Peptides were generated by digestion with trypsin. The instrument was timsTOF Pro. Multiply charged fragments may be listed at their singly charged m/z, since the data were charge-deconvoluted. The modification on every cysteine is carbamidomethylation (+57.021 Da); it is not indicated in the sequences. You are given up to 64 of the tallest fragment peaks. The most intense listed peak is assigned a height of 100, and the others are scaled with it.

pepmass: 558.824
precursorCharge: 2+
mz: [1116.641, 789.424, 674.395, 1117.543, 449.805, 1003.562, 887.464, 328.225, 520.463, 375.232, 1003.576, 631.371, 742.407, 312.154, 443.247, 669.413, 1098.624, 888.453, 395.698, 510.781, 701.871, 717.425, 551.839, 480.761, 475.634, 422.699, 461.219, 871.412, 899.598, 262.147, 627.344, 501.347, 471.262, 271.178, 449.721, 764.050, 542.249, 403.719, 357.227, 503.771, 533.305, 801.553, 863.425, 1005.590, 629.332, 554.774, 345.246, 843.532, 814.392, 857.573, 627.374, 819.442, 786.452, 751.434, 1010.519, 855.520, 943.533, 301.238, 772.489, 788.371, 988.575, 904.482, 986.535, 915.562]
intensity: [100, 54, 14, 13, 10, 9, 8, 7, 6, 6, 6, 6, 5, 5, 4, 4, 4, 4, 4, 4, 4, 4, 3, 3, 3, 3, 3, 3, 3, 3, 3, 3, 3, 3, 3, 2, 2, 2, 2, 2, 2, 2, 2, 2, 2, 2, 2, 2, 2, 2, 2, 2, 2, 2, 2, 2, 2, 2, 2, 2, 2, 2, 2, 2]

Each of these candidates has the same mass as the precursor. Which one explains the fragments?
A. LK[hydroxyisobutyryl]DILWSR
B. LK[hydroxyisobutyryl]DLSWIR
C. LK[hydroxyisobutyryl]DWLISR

(C)

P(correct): 90%
Peak labels: prec at 1116.641 | y6 at 789.424 | y5 at 674.395 | y7 at 1003.562 | b2 at 328.225 | y3 at 375.232 | b5 at 742.407 | b3 at 443.247 | y2 at 262.147 | y3-H2O at 357.227 | b4 at 629.332 | y7-NH3 at 986.535